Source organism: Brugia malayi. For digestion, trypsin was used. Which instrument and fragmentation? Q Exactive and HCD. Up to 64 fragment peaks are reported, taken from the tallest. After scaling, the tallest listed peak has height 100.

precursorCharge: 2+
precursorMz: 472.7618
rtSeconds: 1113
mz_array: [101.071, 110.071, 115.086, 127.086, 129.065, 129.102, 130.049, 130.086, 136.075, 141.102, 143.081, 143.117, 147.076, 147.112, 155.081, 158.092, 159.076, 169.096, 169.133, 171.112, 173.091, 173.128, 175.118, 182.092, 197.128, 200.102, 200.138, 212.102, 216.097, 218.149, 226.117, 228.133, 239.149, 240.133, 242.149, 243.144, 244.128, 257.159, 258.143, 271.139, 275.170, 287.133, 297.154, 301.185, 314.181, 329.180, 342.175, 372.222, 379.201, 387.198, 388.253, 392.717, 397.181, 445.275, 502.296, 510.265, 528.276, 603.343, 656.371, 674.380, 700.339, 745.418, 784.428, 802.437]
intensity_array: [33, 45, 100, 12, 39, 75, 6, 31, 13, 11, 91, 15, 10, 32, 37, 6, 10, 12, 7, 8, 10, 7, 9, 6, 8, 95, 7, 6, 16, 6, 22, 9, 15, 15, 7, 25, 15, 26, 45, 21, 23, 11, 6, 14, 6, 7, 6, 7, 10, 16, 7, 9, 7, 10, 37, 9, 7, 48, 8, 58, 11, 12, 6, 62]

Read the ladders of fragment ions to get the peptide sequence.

Charge 2+ and m/z 472.7618 put the neutral mass of the precursor at 943.509 Da.

y series (read from the C-terminus; start 19.018, water plus a proton):
y1 147.112: +128.094 = K
y2 275.170: +128.058 = Q
y3 388.253: +113.083 = L/I
y4 445.275: +57.022 = G
y5 502.296: +57.021 = G
y6 603.343: +101.047 = T
y7 674.380: +71.037 = A
y8 745.418: +71.038 = A
y9 802.437: +57.019 = G
Last y ion to MH+: 142.08 = possibly A + A

b-ion series, N-terminus onward, starting at 1.007 (a proton):
b2 143.081: +142.074 = possibly A + A
b3 200.102: +57.021 = G
b4 271.139: +71.037 = A
b5 342.175: +71.036 = A

Reading, N- to C-terminus: [142.074]GAATGGLQK (unresolved stretches are given as masses). L = Leu or Ile.

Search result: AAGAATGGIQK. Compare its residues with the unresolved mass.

142.074: AA, 142.074 by calculation
Whole peptide: calculated 943.509 Da, measured 943.509.

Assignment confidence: confident
Ion assignments: 101.071: imm Q | 115.086: a2 | 129.065: int(AG) | 129.102: y1-H2O | 130.086: y1-NH3 | 143.081: b2 | 143.117: int(GI-CO) | 147.112: y1 | 155.081: int(AT-H2O) | 159.076: int(TG) | 171.112: int(GI) | 173.091: int(AT) | 182.092: b3-H2O | 200.102: b3 | 216.097: int(TGG) | 226.117: int(AAT-H2O) | 228.133: int(GGI) | 242.149: int(IQ) | 243.144: a4 | 244.128: int(AAT) | 257.159: y2-H2O | 258.143: y2-NH3 | 271.139: b4 | 275.170: y2 | 287.133: int(ATGG) | 314.181: a5 | 329.180: y7-NH3²⁺ | 342.175: b5 | 388.253: y3 | 392.717: y9-H2O²⁺ | 445.275: y4 | 502.296: y5 | 603.343: y6 | 656.371: y7-H2O | 674.380: y7 | 745.418: y8 | 784.428: y9-H2O | 802.437: y9